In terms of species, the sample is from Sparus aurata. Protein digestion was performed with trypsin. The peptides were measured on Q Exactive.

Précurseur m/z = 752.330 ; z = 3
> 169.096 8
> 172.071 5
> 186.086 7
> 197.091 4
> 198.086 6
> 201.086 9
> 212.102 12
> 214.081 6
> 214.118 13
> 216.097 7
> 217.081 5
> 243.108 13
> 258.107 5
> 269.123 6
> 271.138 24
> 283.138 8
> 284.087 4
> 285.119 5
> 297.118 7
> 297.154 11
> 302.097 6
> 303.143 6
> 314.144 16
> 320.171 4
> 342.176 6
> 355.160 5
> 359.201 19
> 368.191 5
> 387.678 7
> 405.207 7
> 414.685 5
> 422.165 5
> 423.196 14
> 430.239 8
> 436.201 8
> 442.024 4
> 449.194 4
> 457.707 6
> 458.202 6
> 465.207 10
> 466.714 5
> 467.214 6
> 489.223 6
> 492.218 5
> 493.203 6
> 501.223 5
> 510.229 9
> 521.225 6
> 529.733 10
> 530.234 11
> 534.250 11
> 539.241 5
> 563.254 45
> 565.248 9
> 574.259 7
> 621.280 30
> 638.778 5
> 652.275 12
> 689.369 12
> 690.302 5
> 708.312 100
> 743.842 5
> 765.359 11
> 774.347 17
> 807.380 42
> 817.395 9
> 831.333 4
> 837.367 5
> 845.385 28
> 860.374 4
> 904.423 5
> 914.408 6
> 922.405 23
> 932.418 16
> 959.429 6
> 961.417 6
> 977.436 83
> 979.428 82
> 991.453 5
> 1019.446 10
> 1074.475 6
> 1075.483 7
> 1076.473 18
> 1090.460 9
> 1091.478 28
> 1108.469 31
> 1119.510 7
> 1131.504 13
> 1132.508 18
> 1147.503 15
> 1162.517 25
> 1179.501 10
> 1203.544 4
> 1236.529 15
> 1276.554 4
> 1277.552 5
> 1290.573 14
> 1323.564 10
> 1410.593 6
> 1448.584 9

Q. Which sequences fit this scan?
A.
* YRQDPNASSGAEGDVSSERET, 0.99

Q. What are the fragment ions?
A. y6 at 708.31, y9 at 979.43, b4 at 563.25, y7 at 807.38, y10 at 1108.47, y5 at 621.28, b7 at 845.39, y8 at 922.41, b10 at 1076.47, b6 at 774.35, b8 at 932.42, b11 at 1147.50, y12 at 1236.53, b7^2+ at 423.20, int. PN at 212.10, b10-H2O^2+ isotope at 530.23, y4 at 534.25, b10-H2O^2+ at 529.73, b9 at 1019.45, y13 at 1323.56, y11 at 1179.50, y10-H2O at 1090.46, b9^2+ at 510.23, a7 at 817.40, int. AE at 201.09, b11-H2O^2+ at 565.25, b14 at 1448.58, int. PNA at 283.14, y3 at 405.21, b11^2+ at 574.26, b6^2+ at 387.68, a11 at 1119.51, int. SGA at 216.10, b2-NH3 at 303.14, b8-H2O^2+ at 457.71, int. SGA-H2O at 198.09, int. EGD at 302.10, y9-H2O at 961.42, b8^2+ isotope at 467.21, y14 at 1410.59, b8-NH3^2+ at 458.20, b8-H2O at 914.41, a8 at 904.42, b8^2+ at 466.71, y6-H2O at 690.30, a9 at 991.45, b7-NH3^2+ at 414.69, b12^2+ at 638.78, b12 isotope at 1277.55, int. SE at 217.08, b9-H2O^2+ at 501.22, int. GAE at 258.11, b2 at 320.17, int. EGD-H2O at 284.09, b12 at 1276.55
Probable second peptide in the scan: AGGGGAGGDNDELAPSR (2+, m/z 750.84): b3 at 186.09, b4 at 243.11, y3 at 359.20, y4 at 430.24